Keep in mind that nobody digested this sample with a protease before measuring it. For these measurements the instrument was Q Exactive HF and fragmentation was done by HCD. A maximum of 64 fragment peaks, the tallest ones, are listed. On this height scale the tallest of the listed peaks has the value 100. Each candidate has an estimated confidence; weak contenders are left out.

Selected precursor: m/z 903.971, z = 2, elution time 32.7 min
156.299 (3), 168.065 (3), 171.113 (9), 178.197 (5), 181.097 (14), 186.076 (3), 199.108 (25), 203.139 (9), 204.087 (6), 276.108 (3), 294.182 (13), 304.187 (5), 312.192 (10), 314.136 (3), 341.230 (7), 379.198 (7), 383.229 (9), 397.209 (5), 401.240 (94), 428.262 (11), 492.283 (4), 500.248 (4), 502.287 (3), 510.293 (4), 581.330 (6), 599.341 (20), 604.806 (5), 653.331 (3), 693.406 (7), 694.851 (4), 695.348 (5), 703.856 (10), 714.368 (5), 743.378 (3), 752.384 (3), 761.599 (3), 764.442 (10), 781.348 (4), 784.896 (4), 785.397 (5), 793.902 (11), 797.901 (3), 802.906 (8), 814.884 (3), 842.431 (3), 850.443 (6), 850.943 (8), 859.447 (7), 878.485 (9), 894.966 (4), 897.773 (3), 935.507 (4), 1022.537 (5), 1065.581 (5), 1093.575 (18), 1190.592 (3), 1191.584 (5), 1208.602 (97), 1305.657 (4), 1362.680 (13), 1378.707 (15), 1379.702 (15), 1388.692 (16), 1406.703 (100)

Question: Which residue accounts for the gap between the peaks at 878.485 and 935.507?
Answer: The distance between the peaks is 57.022, which fits the residue mass of glycine (G), 57.021.

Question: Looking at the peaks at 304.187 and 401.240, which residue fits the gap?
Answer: For a gap of 97.053, the match is proline (P), with residue mass 97.053.

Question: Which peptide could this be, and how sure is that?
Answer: ALRSPPAANGSADPTPTLA
Confidence: 99%

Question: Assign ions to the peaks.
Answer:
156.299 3 unknown
168.065 3 unknown
171.113 9 internal PT-CO
178.197 5 unknown
181.097 14 internal PT-H2O
186.076 3 unknown
199.108 25 internal PT
203.139 9 y2
204.087 6 unknown
276.108 3 unknown
294.182 13 internal PTL-H2O
304.187 5 y3
312.192 10 internal PTL
314.136 3 internal DPT
341.230 7 b3
379.198 7 unknown
383.229 9 y4-H2O
397.209 5 internal PTPT
401.240 94 y4
428.262 11 b4
492.283 4 unknown
500.248 4 unknown
502.287 3 y5
510.293 4 internal PTPTL
581.330 6 y6-H2O
599.341 20 y6
604.806 5 b13²⁺
653.331 3 b14²⁺
693.406 7 b7
694.851 4 b15-H2O²⁺
695.348 5 b15-NH3²⁺
703.856 10 b15²⁺
714.368 5 y7
743.378 3 b16-H2O²⁺
752.384 3 b16²⁺
761.599 3 unknown
764.442 10 b8
781.348 4 unknown
784.896 4 unknown
785.397 5 unknown
793.902 11 b17-H2O²⁺
797.901 3 unknown
802.906 8 b17²⁺
814.884 3 unknown
842.431 3 unknown
850.443 6 b18-H2O²⁺
850.943 8 b18-NH3²⁺
859.447 7 b18²⁺
878.485 9 b9
894.966 4 prec-H2O²⁺
897.773 3 unknown
935.507 4 b10
1022.537 5 b11
1065.581 5 a12
1093.575 18 b12
1190.592 3 b13-H2O
1191.584 5 b13-NH3
1208.602 97 b13
1305.657 4 b14
1362.680 13 unknown
1378.707 15 a15
1379.702 15 a15 isotope
1388.692 16 b15-H2O
1406.703 100 b15

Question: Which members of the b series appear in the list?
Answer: b3, b4, b7, b8, b9, b10, b11, b12, b13, b14, b15, b16, b17 and b18.

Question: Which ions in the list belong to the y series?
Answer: y2, y3, y4, y5, y6 and y7.

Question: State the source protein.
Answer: ATP-dependent Clp protease proteolytic subunit (LOC112285972, A0A2K1K7Q7), residues 289 to 307.

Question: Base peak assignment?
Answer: m/z 1406.703: b15, the first 15 residues (ALRSPPAANGSADPT), charge 1+.